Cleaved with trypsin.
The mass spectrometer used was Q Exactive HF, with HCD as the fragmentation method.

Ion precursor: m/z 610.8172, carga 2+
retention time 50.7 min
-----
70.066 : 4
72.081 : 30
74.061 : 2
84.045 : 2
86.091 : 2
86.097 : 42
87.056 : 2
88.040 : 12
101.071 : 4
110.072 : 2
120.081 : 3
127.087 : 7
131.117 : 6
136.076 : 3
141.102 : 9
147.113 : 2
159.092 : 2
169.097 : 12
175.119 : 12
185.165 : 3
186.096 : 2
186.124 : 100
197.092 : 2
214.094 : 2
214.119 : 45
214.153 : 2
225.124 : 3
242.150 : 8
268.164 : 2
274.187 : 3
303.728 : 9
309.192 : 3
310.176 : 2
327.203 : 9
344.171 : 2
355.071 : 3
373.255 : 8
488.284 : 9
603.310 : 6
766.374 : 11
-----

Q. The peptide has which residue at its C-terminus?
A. R = arginine.

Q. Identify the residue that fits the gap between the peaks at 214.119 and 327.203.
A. A difference of 113.084 is observed; it matches leucine or isoleucine (L/I), residue mass 113.084.

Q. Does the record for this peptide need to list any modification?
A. The answer is no.

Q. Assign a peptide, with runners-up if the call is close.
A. NVLQYDDVVR
Confidence in the match: very high, 99%
Not ruled out: none close

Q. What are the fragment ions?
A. 175.119 (y1), 274.187 (y2), 373.255 (y3), 488.284 (y4), 603.310 (y5), 766.374 (y6), 214.119 (b2), 327.203 (b3), 197.092 (b2-NH3), 309.192 (b3-H2O), 310.176 (b3-NH3), 87.056 (a1), 186.124 (a2), 214.153 (internal-LQ-CO), 242.150 (internal-LQ), 72.081 (V immonium), 84.045 (Q-NH3 immonium), 86.097 (L/I immonium), 88.040 (D immonium), 101.071 (Q immonium), 136.076 (Y immonium)

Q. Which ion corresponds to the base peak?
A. The peak at m/z 186.124 comes from a2, that is, the first 2 residues (NV), charge 1+, minus CO.

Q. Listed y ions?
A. y1, y2, y3, y4, y5 and y6.

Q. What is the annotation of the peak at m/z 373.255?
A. m/z 373.255 = y3; the last 3 residues (VVR), charge 1+.